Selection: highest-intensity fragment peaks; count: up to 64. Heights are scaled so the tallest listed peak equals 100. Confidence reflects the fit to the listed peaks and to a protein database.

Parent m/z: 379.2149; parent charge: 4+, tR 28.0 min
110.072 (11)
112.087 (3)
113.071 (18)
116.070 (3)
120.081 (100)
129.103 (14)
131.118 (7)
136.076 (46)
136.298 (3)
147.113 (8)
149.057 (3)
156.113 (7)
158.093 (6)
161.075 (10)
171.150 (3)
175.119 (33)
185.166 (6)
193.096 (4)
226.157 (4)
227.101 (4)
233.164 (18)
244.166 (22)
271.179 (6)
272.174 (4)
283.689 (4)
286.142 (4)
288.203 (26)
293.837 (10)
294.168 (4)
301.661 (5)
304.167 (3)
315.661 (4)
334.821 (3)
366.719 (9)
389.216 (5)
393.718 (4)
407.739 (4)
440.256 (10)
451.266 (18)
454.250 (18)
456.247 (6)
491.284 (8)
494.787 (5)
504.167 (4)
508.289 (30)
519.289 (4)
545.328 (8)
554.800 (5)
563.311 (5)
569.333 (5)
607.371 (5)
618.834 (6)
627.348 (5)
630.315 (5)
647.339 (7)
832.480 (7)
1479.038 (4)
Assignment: FLQHRPQVGYIR, probability 99%
Mods: none
Calculated mass: 1512.8314 Da
Share of listed intensity explained: 58%
Backbone bonds with an ion: 8 of 11
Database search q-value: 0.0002
Precursor neutral mass: 1512.830 Da
Order not fixed by the main ion series: F1-L2, R5-Q7
What each peak is:
110.072	imm H
112.087	imm R-17
120.081	imm F
136.076	imm Y
158.093	y1-17
175.119	y1
233.164	a2
271.179	y2-17
288.203	y2
294.168	internal HR
389.216	b3
451.266	y3
454.250	b7^2+
494.787	y8^2+
508.289	y4
554.800	y9-17^2+
618.834	y10-17^2+
627.348	y10^2+

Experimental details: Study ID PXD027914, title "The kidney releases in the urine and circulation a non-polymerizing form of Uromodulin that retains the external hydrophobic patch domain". The sample comes from Homo sapiens. Conditions of this sample: material: urine; method: Orbitrap Exploris 480, FAIMS 3 compensation voltages, 180 min gradient. For digestion, trypsin was used. Which fragmentation method? HCD.